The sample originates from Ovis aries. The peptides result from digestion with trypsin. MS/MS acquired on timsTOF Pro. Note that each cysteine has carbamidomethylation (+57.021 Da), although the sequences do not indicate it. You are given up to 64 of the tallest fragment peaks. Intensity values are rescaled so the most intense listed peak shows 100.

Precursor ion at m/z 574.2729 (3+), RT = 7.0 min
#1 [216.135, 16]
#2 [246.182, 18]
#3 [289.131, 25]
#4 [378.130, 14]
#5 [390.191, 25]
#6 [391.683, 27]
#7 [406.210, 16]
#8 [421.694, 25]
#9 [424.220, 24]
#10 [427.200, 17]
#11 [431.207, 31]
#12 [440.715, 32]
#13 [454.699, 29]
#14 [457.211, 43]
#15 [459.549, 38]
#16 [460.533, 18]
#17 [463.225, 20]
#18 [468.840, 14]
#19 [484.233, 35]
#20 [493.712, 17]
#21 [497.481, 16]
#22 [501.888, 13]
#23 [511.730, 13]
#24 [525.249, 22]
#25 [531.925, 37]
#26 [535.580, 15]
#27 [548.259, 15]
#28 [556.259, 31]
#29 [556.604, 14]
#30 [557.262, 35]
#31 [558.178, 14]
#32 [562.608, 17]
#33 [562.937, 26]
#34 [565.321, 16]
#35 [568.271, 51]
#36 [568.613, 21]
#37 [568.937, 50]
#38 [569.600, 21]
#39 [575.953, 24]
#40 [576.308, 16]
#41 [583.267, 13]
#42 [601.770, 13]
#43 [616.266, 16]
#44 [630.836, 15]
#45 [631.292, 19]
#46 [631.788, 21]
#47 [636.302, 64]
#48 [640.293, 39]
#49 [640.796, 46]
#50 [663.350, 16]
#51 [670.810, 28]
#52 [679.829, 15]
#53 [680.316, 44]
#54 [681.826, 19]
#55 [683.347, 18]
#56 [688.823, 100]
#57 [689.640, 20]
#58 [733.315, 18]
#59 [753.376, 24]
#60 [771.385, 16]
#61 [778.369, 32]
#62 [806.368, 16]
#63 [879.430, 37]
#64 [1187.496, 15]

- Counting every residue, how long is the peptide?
  15 residues long.

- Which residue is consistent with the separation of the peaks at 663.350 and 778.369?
  Peak-to-peak difference 115.019; matches aspartate (D), residue mass 115.027.

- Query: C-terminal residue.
  Lysine, i.e. K.

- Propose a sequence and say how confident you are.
  1) ESKPPDTSTDECKVK (99%)

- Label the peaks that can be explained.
  - y2, 246.182
- y5, 663.350
- y6, 778.369
- y7, 879.430
- y11^2+, 640.293
- y12^2+, 688.823
- y12^3+, 459.549
- b8^2+, 421.694
- b11, 1187.496
- y7-H2O^2+, 431.207
- y9-H2O^2+, 525.249
- y10-NH3^2+, 583.267
- y11-H2O^2+, 631.292
- y11-NH3^2+, 631.788
- y12-H2O^2+, 679.829
- y12-NH3^2+, 680.316
- b4-H2O, 424.220
- b6-H2O, 636.302
- b9-H2O^2+, 463.225
- precursor-H2O^3+, 568.271
- y11^2+ 13C, 640.796